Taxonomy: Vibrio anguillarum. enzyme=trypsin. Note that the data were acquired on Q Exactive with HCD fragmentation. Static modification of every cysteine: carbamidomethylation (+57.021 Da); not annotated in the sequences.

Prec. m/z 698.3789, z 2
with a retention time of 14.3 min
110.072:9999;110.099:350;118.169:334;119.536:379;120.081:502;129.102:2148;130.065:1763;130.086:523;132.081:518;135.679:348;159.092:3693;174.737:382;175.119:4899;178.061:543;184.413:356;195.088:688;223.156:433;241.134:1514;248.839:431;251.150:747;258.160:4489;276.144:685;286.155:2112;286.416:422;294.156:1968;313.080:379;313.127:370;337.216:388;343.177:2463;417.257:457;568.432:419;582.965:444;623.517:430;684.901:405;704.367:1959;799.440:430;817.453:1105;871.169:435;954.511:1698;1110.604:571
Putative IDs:
1) WVGVHLSAENKR | 0.99
Calculated mass: 1394.7419 Da
Precursor error: +1.0 ppm
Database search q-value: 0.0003
Peak labels:
110.072:9999 imm. H;110.099:350 n/a;118.169:334 n/a;119.536:379 n/a;120.081:502 n/a;129.102:2148 n/a;130.065:1763 n/a;130.086:523 n/a;132.081:518 n/a;135.679:348 n/a;159.092:3693 imm. W;174.737:382 n/a;175.119:4899 y1;178.061:543 n/a;184.413:356 n/a;195.088:688 n/a;223.156:433 internal-HL-CO;241.134:1514 n/a;248.839:431 n/a;251.150:747 internal-HL;258.160:4489 a2;276.144:685 n/a;286.155:2112 b2;286.416:422 n/a;294.156:1968 internal-GVH;313.080:379 n/a;313.127:370 n/a;337.216:388 n/a;343.177:2463 b3;417.257:457 y3;568.432:419 n/a;582.965:444 n/a;623.517:430 n/a;684.901:405 n/a;704.367:1959 y6;799.440:430 y7-H2O;817.453:1105 y7;871.169:435 n/a;954.511:1698 y8;1110.604:571 y10